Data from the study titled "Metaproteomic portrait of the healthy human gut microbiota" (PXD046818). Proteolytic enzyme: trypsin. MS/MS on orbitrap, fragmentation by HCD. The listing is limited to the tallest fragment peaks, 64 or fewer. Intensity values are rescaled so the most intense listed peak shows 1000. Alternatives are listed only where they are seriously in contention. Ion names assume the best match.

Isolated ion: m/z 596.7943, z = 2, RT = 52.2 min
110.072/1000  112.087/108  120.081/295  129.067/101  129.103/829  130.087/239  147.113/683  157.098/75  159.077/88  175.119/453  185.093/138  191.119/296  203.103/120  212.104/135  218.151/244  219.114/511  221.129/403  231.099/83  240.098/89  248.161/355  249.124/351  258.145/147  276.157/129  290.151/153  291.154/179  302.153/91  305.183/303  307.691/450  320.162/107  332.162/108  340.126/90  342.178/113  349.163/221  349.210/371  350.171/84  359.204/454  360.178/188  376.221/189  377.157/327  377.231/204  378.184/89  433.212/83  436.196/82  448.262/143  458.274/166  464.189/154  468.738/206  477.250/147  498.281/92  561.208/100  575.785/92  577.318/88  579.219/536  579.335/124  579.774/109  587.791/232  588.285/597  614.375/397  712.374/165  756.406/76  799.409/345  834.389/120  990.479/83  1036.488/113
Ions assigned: 175.119 -> y1; 359.204 -> y3; 614.375 -> y5; 307.691 -> y5²⁺; 477.250 -> y8²⁺; 240.098 -> b2; 377.157 -> b3; 464.189 -> b4; 579.219 -> b5; 834.389 -> b7; 342.178 -> y3-NH3; 498.281 -> y4-NH3; 712.374 -> y6-NH3; 799.409 -> y7-NH3; 468.738 -> y8-NH3²⁺; 561.208 -> b5-H2O; 212.104 -> a2; 349.163 -> a3; 436.196 -> a4; 587.791 -> precursor-H2O²⁺; 588.285 -> precursor-NH3²⁺; 157.098 -> internal PS-CO; 185.093 -> internal PS; 340.126 -> internal HSD; 110.072 -> immonium H; 112.087 -> immonium R-NH3
Leading candidate: [Gln->pyro-Glu]-QQHSDVRPSR 99%
Molecular formula: C48H77N19O17; Calculated monoisotopic mass: 1191.5745 Da; Bonds covered: 6 of 9; Order not fixed by the main ion series: Q1-Q2, V6-R7, P8-S9